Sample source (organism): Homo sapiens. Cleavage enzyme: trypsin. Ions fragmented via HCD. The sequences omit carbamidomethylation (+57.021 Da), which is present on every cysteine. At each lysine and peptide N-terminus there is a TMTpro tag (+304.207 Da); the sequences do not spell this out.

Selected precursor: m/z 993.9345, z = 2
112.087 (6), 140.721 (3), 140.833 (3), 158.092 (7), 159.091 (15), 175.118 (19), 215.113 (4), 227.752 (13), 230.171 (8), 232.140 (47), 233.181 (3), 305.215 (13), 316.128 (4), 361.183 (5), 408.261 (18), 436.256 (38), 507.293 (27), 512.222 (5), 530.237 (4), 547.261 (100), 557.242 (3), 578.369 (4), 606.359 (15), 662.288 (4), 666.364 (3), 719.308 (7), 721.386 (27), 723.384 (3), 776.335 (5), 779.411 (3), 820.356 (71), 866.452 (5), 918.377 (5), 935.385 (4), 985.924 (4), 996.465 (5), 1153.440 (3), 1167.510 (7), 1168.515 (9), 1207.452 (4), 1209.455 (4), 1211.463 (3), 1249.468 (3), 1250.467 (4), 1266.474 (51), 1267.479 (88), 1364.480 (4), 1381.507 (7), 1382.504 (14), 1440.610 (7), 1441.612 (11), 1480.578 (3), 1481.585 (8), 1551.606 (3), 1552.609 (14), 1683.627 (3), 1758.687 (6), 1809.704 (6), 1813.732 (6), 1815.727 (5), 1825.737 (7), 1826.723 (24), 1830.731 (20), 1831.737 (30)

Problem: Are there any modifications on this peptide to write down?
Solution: No.

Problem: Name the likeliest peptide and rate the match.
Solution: MAVDGGCGDTGDWEGR, confident, 99%

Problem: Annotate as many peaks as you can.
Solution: imm(R-NH3) (112.09) | y1-NH3 (158.09) | imm(W) (159.09) | y1 (175.12) | y2-NH3 (215.11) | y2 (232.14) | whole tag (305.22) | int(WE) (316.13) | y3 (361.18) | a1 (408.26) | b1 (436.26) | b2 (507.29) | y4-NH3 (530.24) | y4 (547.26) | a3 (578.37) | b3 (606.36) | y5 (662.29) | y6 (719.31) | b4 (721.39) | y7 (820.36) | y8 (935.39) | b9 (1167.51) | b9 13C (1168.52) | y11 (1209.46) | y12 (1266.47) | y13-NH3 (1364.48) | y13 (1381.51) | b12 (1440.61) | b12 13C (1441.61) | y14 (1480.58) | y15 (1551.61)